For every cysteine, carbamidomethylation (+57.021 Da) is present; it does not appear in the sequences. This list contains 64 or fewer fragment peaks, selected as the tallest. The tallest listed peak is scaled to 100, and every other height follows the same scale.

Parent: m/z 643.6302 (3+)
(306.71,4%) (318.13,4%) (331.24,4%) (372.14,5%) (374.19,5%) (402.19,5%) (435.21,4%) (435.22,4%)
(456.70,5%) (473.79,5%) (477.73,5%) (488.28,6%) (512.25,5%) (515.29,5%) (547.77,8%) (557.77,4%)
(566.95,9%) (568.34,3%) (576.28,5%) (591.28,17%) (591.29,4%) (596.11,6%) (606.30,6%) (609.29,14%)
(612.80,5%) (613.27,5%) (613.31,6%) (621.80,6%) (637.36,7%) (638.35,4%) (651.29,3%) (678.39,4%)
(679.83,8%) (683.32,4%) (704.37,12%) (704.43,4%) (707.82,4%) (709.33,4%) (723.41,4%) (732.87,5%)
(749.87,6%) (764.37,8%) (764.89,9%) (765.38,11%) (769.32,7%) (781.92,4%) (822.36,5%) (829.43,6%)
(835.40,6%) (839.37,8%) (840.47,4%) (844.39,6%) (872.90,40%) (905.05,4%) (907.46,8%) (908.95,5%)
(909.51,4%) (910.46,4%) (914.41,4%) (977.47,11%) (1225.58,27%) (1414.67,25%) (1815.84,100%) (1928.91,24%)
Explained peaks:
| m/z | ion |
|---|---|
| 591.28 | y5 |
| 704.37 | y6 +L |
| 835.40 | y7 +M |
| 977.47 | y9 +AA |
| 557.77 | y10++ +H |
| 621.80 | y11++ +Q |
| 1414.67 | y13 +GD |
| 707.82 | y13++ |
| 764.37 | y14++ +L |
| 844.39 | y15++ +C |
| 872.90 | y16++ +G |
| 1815.84 | y17 +A |
| 402.19 | b4 |
| 512.25 | b10++ |
| 547.77 | b11++ +A |
| 613.27 | b12++ +M |
| 318.13 | y2-NH3 |
| 1225.58 | y11-NH3 |
| 1928.91 | precursor |
Matches:
- IAGCLGDQHAAMLGQACR	99%
Calculated monoisotopic mass: 1927.8815 Da; Mass error: -6.6 ppm; Matched intensity: 56%; Cleavages seen: 12 of 17; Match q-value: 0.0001; Observed mass: 1927.869 Da

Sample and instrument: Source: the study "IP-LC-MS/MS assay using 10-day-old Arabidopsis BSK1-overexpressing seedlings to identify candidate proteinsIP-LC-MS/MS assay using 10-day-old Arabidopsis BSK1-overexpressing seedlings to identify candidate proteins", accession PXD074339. Sample from Arabidopsis thaliana. Sample details: material: seedlings; time: 10 days; extract: anti-GFP immunoprecipitation. Peptides were produced with trypsin as the protease. Fragmentation by CID; spectra measured on timsTOF Pro.